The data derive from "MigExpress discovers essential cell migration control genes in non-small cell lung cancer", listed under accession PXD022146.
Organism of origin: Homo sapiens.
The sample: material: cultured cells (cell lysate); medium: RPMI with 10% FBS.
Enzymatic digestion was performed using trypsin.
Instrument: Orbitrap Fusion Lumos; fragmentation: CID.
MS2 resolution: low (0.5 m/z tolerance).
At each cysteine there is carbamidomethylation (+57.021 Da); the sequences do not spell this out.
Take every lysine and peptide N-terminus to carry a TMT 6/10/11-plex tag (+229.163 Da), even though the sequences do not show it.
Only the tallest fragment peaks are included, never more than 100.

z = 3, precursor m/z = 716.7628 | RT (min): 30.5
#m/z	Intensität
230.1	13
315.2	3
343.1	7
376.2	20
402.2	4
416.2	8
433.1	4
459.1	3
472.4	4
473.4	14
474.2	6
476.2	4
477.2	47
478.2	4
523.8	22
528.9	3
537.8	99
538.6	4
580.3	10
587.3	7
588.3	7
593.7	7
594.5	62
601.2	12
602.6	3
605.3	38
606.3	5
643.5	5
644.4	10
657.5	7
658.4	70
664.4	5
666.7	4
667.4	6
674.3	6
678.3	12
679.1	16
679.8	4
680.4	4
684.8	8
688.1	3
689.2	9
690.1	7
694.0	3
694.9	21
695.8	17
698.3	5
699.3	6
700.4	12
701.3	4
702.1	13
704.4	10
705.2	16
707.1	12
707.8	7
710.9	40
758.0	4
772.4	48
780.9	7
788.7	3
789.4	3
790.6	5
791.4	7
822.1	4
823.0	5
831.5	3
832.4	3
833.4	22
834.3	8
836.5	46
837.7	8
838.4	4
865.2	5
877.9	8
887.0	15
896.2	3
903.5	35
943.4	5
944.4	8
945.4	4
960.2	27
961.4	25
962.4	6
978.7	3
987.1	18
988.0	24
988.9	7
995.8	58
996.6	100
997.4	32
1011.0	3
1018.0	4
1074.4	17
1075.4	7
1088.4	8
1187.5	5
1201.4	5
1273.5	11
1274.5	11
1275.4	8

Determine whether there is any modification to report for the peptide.
No.

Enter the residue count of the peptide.
The peptide is 12 residues long.

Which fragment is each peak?
376.2,y1
477.2,y2
605.3,y3
833.4,y5
903.5,y11^2
343.1,b1
831.5,b3
416.2,b3^2
473.4,b4^2
1187.5,b6
594.5,b6^2
658.4,b7^2
772.4,b9^2
836.5,b10^2
887.0,b11^2
587.3,y3-18
588.3,y3-17
700.4,y4-18
877.9,b11-18^2
537.8,y7^2 or b5^2
1074.4,y7 or b5
710.9,p-18^3
478.2,y2 13C
606.3,y3 13C
834.3,y5 13C

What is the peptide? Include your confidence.
1. IMKNEIQDLQTK 99%

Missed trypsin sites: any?
The count is 1, after K3.

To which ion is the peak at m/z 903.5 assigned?
m/z 903.5 represents y11^2, namely the last 11 residues (MKNEIQDLQTK), charge 2+.

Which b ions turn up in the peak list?
b1, b3, b4, b6, b7, b9, b10 and b11.